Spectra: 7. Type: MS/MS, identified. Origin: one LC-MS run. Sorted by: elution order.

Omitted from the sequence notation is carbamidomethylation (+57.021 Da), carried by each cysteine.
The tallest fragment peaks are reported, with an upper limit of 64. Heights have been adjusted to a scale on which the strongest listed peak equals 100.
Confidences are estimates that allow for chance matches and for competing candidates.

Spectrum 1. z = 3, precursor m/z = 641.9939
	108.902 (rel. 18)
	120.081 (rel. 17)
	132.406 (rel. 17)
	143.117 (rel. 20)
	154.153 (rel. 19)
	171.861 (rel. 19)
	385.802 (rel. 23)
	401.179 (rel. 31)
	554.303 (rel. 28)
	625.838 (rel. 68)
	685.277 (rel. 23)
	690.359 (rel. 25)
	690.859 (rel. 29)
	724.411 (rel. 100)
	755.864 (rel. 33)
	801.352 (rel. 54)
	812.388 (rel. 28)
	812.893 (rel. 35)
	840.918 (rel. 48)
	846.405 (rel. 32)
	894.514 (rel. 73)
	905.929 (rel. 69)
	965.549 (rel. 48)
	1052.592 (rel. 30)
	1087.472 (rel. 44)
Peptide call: HGGFSSLDASAGLGLLHER (very likely)
From protein: Leucine rich repeat protein (TGME49_313370, A0A125YQX7)
Observed mass: 1922.960 Da
Residues whose order the peaks leave open: H1-D8, G14-L15, L16-R19
Peak labels: y6 724.411 | y8 894.514 | b8 801.352 | y9 965.549 | b12 1087.472 | b8^2+ 401.179 | y10 1052.592 | y4 554.303 | imm(F) 120.081

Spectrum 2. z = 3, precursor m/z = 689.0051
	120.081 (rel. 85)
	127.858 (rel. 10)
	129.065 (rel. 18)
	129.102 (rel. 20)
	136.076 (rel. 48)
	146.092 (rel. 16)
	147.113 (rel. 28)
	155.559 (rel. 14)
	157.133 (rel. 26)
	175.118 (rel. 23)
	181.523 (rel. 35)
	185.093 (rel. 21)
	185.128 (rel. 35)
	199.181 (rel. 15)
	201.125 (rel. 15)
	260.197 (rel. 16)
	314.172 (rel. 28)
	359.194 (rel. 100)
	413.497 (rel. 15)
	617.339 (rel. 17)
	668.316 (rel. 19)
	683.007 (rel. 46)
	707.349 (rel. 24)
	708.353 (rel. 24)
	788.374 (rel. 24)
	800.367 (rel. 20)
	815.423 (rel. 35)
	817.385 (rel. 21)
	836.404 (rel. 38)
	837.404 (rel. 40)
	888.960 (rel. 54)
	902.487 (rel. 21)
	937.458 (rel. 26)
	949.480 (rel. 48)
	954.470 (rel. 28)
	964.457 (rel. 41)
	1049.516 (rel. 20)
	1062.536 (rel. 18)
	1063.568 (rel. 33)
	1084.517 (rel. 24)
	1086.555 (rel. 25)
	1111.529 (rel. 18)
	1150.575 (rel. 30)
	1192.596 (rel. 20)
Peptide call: QCPRPITTFFQCGLPDK (very likely)
From protein: RNA helicase (TGME49_221660, S8GJH3)
Observed mass: 2063.993 Da
Residues whose order the peaks leave open: Q1-C2, P3-T8, Q11-L14, P15-D16
Peak labels: y3 359.194 | imm(F) 120.081 | y15^2+ 888.960 | precursor-18^3+ 683.007 | y8 964.457 | b7-17 isotope 837.404 | b7-17 836.404 | b8 954.470 | y1 147.113 | b8-17 937.458 | b13-18^2+ 788.374 | b9-17 1084.517 | y7 817.385 | y1-18 129.102 | y7-17 800.367 | y9 1111.529

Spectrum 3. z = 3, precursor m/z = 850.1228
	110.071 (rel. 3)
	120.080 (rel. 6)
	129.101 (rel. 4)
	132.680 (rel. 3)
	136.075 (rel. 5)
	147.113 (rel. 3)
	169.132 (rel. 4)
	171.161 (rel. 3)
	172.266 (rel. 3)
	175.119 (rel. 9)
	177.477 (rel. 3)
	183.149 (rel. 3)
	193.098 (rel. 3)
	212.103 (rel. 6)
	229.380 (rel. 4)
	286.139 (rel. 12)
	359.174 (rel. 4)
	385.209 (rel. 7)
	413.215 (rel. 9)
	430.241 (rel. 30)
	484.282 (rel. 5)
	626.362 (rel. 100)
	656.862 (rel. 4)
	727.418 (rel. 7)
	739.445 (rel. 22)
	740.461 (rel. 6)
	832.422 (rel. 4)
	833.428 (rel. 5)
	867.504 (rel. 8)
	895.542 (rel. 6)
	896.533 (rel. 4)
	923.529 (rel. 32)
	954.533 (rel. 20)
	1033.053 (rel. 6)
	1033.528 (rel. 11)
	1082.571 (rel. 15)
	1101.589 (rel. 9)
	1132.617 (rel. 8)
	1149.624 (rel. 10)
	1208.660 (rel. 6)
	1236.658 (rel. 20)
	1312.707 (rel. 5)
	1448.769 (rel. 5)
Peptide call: GDLVVSRPVPESPNFSQLPVPASR (near certain)
From protein: Folate-binding protein YgfZ protein (TGME49_267560, S8EYW2)
Observed mass: 2547.347 Da
Residues whose order the peaks leave open: G1-L3, S6-R7, P8-V9, P10-E11, P13-N14, P19-V20, P21-S23
Peak labels: y6 626.362 | b9 923.529 | y4 430.241 | y7 739.445 | b12 1236.658 | y9 954.533 | y20^2+ 1082.571 | b3 286.139 | b11 1149.624 | y10 1101.589 | y1 175.119 | y4-17 413.215 | y8 867.504 | b7 727.418 | b4 385.209 | PN internal 212.103 | y19^2+ 1033.053 | imm(F) 120.080 | a12 1208.660 | b5 484.282 | y12 1312.707 | b16-18^2+ 832.422 | PNF internal 359.174 | y12^2+ 656.862

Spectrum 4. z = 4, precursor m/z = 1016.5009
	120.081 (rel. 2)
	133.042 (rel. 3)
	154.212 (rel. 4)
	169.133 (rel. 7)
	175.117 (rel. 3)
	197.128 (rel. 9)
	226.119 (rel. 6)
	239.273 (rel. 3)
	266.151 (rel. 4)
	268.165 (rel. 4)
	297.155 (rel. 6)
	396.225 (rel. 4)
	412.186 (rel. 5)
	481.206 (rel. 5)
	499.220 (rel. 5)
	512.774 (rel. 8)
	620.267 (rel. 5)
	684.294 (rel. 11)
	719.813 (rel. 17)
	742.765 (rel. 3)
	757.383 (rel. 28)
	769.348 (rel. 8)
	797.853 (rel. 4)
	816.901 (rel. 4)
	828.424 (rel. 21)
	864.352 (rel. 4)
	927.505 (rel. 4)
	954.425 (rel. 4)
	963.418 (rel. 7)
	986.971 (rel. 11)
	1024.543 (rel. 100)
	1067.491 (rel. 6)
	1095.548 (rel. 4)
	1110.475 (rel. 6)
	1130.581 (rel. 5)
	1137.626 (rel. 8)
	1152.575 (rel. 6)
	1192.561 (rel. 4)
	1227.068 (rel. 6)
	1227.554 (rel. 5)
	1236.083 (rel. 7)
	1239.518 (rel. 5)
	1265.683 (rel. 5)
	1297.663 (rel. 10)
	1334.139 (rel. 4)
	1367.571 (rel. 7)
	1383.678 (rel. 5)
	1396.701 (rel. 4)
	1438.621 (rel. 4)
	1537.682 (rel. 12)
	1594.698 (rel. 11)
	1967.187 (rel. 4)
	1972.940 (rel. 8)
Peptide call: VHCHDSAGVFEQAVGPPALPQADSPVVCLPVAPEEVQR (near certain)
From protein: Oxidoreductase, 2OG-Fe(II) oxygenase family protein (TGME49_290920, S8G8I7)
Observed mass: 4061.974 Da
Residues whose order the peaks leave open: V1-G8, P16-L19, P20-D23, P25-V26, P33-E34, E35-Q37
Peak labels: y9 1024.543 | y6 757.383 | y7 828.424 | b13^2+ 719.813 | b14 1537.682 | b19^2+ 986.971 | b12^2+ 684.294 | b15 1594.698 | y11 1297.663 | PV internal 197.128 | b19 1972.940 | y9^2+ 512.774 | y10 1137.626 | b14^2+ 769.348 | b9 963.418 | b12 1367.571 | PV-28 internal 169.133 | b24^2+ 1236.083 | PQ internal 226.119 | b24-18^2+ 1227.068 | b10 1110.475 | PQA internal 297.155 | b24-17^2+ 1227.554 | b27^2+ 1383.678 | PQAD internal 412.186 | b11 1239.518 | b11^2+ 620.267 | b23^2+ 1192.561 | b13 1438.621 | y8 927.505 | b26^2+ 1334.139 | b15^2+ 797.853 | b8 864.352 | y12 1396.701 | PVA internal 268.165 | y4^2+ 266.151 | imm(C(cam)) 133.042 | y1 175.117 | imm(F) 120.081

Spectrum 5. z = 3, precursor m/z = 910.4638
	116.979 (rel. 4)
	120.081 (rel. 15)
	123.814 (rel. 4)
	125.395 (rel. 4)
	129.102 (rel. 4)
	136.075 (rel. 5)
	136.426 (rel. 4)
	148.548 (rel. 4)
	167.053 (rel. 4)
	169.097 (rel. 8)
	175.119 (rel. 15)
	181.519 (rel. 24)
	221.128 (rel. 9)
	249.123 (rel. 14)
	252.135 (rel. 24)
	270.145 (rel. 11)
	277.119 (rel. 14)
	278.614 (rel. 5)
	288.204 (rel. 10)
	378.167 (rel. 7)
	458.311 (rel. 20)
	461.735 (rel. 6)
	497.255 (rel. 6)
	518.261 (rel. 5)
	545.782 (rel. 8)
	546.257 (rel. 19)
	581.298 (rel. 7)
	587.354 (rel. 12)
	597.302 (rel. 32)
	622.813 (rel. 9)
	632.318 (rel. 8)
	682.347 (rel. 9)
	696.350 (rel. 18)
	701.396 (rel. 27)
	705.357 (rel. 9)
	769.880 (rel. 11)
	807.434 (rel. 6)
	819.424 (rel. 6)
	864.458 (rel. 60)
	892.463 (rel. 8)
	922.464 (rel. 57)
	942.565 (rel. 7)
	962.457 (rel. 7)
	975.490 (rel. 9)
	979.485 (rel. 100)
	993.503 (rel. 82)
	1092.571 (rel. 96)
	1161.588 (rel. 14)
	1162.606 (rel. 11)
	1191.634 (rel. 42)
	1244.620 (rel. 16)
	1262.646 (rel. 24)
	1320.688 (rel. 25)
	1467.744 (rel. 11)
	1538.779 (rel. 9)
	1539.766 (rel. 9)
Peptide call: EVRPDPLDAPATFEVLDYNEGILR (near certain)
From protein: Rhoptry neck protein RON3 (RON3, S8EX30)
Observed mass: 2728.370 Da
Residues whose order the peaks leave open: E1-D5, P6-L7, G21-I22
Peak labels: y8 979.485 | y9 1092.571 | b9 993.503 | y7 864.458 | b8 922.464 | y10 1191.634 | b5 597.302 | y6 701.396 | y11 1320.688 | PAT-18 internal 252.135 | b12 1262.646 | y4 458.311 | PATFE internal 546.257 | b13-18^2+ 696.350 | b12-18 1244.620 | y1 175.119 | imm(F) 120.081 | FE internal 277.119 | b11 1161.588 | TF internal 249.123 | y5 587.354 | PAT internal 270.145 | y12 1467.744 | b14^2+ 769.880 | y2 288.204 | b9-18 975.490 | b13^2+ 705.357 | b12-18^2+ 622.813 | TF-28 internal 221.128 | b10^2+ 545.782 | AP internal 169.097 | TFE internal 378.167 | b11^2+ 581.298 | y8-17 962.457 | b7 807.434 | b8^2+ 461.735 | b9^2+ 497.255 | b15^2+ 819.424 | imm(Y) 136.075

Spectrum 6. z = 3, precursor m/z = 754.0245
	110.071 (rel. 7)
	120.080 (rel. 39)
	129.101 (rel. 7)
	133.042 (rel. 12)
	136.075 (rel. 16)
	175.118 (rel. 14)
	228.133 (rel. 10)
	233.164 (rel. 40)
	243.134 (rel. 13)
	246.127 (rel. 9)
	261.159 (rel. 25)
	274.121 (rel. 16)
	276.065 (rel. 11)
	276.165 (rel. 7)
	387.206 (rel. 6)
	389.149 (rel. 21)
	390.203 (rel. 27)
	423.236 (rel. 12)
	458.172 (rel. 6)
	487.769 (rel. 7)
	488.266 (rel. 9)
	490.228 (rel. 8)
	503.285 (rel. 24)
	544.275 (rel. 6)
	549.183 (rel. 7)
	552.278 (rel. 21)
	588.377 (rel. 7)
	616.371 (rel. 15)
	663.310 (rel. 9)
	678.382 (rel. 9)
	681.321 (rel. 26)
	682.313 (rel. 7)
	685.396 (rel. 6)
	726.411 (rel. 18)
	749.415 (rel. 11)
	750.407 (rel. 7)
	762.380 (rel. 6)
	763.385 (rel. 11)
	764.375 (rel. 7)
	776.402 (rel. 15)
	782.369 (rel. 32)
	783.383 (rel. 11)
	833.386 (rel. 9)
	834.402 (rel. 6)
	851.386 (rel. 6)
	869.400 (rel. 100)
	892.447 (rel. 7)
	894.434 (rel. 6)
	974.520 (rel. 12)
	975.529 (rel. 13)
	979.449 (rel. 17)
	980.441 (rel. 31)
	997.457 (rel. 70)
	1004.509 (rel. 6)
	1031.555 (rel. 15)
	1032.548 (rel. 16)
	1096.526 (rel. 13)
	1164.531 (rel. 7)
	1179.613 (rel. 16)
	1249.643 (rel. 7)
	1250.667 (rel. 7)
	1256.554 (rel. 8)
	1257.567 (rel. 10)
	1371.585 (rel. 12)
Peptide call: FIELLCLDCVQSTEEFTR (near certain)
From protein: Spindle assembly abnormal protein 6 N-terminal domain-containing protein (TGME49_301420, A0A125YIU0)
Observed mass: 2259.052 Da
Residues whose order the peaks leave open: F1-I2
Peak labels: y7 869.400 | y8 997.457 | a2 233.164 | imm(F) 120.080 | y6 782.369 | y8-17 980.441 | b3 390.203 | y5 681.321 | b2 261.159 | b4 503.285 | y4 552.278 | CLD internal 389.149 | y8-18 979.449 | LC internal 274.121 | b6 776.402 | b5 616.371 | y1 175.118 | IE internal 243.134 | y9 1096.526 | imm(C(cam)) 133.042 | y3 423.236 | y11 1371.585 | DC internal 276.065 | y10 isotope 1257.567 | VQ internal 228.133 | y5-18 663.310 | LC-28 internal 246.127 | y8-18^2+ 490.228 | y10 1256.554 | y2 276.165 | CLDC internal 549.183 | b9 1164.531 | a5 588.377 | LLC internal 387.206 | y7-18 851.386 | b8 1004.509

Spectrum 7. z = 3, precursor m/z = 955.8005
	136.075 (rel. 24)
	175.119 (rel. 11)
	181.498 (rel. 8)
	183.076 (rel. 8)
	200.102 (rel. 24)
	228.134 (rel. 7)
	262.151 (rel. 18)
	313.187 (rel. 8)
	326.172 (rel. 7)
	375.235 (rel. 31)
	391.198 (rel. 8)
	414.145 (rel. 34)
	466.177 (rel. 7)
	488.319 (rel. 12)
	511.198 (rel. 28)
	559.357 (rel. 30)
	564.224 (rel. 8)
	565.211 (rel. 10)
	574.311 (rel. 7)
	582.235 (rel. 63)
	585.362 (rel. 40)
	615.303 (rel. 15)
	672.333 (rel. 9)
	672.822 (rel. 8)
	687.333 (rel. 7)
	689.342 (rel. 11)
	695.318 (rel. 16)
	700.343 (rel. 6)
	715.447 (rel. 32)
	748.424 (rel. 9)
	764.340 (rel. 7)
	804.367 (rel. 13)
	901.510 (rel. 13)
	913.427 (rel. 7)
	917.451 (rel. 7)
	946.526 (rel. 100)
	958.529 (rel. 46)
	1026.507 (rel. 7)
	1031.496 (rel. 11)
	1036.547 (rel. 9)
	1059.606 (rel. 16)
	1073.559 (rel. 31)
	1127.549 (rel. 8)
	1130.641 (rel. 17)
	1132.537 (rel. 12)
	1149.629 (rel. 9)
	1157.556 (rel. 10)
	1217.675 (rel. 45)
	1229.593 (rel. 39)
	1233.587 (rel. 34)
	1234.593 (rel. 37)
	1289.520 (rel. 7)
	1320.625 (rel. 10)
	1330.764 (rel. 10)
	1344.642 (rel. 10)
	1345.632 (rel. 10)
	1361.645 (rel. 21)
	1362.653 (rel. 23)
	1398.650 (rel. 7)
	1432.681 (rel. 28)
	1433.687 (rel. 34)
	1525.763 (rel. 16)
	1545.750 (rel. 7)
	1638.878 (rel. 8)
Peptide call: AQLNCLETLNYLAQCDGGEGVAILSR (near certain)
From protein: Anonymous antigen-1, putative (TGME49_312630, S8ERI9)
Observed mass: 2864.380 Da
Residues whose order the peaks leave open: A1-Q2, N4-L6, E7-N10, G18-E19, G20-V21
Peak labels: y10 958.529 | y12 isotope 1234.593 | y14 isotope 1433.687 | y12 1233.587 | y7 715.447 | y11 1073.559 | y3 375.235 | y5 559.357 | y14 1432.681 | b2 200.102 | imm(Y) 136.075 | y13 isotope 1362.653 | y13 1361.645 | y2 262.151 | y9 901.510 | y4 488.319 | y1 175.119 | b10 1157.556 | b11 1320.625 | b2-17 183.076 | y13-17^2+ 672.822 | LNY internal 391.198 | b3 313.187 | y15 1545.750 | LN internal 228.134 | b6 700.343

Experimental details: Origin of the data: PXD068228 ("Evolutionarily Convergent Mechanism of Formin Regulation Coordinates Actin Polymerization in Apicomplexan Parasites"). Source species: Toxoplasma gondii ME49. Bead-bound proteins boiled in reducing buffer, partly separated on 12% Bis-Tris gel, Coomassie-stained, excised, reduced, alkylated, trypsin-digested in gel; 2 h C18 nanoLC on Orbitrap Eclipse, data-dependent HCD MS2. Sample conditions: strain: ME49; extract: in-gel tryptic digest. Proteolysis was carried out with trypsin. Tandem mass spectra were obtained on Orbitrap Eclipse.